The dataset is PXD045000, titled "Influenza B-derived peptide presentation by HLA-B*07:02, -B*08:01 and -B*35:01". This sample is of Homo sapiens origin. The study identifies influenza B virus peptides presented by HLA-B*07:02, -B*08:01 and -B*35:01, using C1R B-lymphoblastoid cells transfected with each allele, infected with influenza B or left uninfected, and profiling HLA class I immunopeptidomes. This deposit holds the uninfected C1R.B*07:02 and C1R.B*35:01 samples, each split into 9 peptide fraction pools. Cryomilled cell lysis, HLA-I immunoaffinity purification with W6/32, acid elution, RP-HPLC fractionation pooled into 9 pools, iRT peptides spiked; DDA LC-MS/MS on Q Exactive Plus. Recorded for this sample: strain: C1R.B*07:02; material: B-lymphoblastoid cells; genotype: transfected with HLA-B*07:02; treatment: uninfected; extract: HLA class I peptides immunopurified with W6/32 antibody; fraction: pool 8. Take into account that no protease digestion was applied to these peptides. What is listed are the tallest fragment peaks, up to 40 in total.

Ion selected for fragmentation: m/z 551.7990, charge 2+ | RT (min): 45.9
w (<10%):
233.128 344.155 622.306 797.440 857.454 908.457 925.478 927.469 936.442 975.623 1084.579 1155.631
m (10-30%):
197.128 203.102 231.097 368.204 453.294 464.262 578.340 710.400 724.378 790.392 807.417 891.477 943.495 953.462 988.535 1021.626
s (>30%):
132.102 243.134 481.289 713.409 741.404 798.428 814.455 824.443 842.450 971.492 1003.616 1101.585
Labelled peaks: 132.102 y1 +L, 622.306 y5, 988.535 y8 +PRI, 368.204 b3 +NPR, 481.289 b4 +I, 578.340 b5 +P, 741.404 b6 +Y, 842.450 b7 +T, 971.492 b8 +E, 243.134 y2-H2O, 464.262 b4-NH3, 724.378 b6-NH3, 824.443 b7-H2O, 453.294 a4, 713.409 a6, 814.455 a7, 943.495 a8, 203.102 internal TE-CO, 231.097 internal TE
Ranked matches:
#1 NPRIPYTEL 99%
Modified residues: none
Molecular formula: C50H79N13O15
Calculated monoisotopic mass: 1101.5819 Da
Precursor mass error: +1.4 ppm
Share of listed intensity explained: 71%
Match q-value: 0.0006
Observed mass: 1101.583 Da
Residues whose order the peaks leave open: P2-R3